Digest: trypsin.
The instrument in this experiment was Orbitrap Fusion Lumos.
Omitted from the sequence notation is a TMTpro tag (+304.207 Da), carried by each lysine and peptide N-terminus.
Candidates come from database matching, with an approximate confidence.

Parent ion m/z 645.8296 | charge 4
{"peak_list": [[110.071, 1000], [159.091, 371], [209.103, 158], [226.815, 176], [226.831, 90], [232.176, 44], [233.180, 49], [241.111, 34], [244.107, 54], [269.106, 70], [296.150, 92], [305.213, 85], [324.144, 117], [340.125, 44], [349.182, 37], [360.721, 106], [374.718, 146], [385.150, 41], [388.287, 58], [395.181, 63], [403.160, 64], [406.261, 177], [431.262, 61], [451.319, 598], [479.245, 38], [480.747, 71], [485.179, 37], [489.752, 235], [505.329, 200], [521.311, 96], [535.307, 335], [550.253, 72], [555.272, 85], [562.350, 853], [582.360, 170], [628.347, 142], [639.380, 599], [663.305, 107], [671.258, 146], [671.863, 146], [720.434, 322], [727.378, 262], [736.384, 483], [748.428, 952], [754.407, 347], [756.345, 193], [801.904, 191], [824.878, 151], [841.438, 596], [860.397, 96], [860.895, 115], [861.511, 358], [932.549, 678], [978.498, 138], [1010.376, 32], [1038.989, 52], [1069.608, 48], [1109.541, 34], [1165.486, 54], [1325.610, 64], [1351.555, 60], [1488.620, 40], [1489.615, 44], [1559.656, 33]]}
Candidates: {"TVGWIAHWSEMHSDGMK": 0.99}
Modified residues: only the fixed ones | Molecular formula: C103[13C]14H176N26[15N]4O31S2 | Precursor mass error: -0.7 ppm | Backbone bonds with an ion: 16 of 16 | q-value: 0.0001 | Neutral mass: 2579.289 Da | Order not fixed by the main ion series: none
Peaks accounted for:
- 451.319: y1
- 582.360: y2
- 639.380: y3
- 754.407: y4
- 841.438: y5
- 978.498: y6
- 489.752: y6(2+)
- 1109.541: y7
- 555.272: y7(2+)
- 1325.610: y9
- 663.305: y9(2+)
- 756.345: y10(2+)
- 824.878: y11(2+)
- 550.253: y11(3+)
- 860.397: y12(2+)
- 406.261: b1
- 505.329: b2
- 562.350: b3
- 748.428: b4
- 861.511: b5
- 932.549: b6
- 1069.608: b7
- 535.307: b7(2+)
- 628.347: b8(2+)
- 671.863: b9(2+)
- 736.384: b10(2+)
- 801.904: b11(2+)
- 480.747: y6-H2O(2+)
- 727.378: b10-H2O(2+)
- 720.434: a4
- 209.103: internal AH
- 241.111: internal MH-CO
- 244.107: internal GW
- 269.106: internal MH
- 296.150: internal HW-CO
- 324.144: internal HW
- 340.125: internal HSD
- 385.150: internal WSE-H2O
- 395.181: internal AHW
- 403.160: internal WSE
- 485.179: internal SEMH
- 110.071: imm H
- 159.091: imm W
- 305.213: whole tag
- 860.895: y12(2+) iso1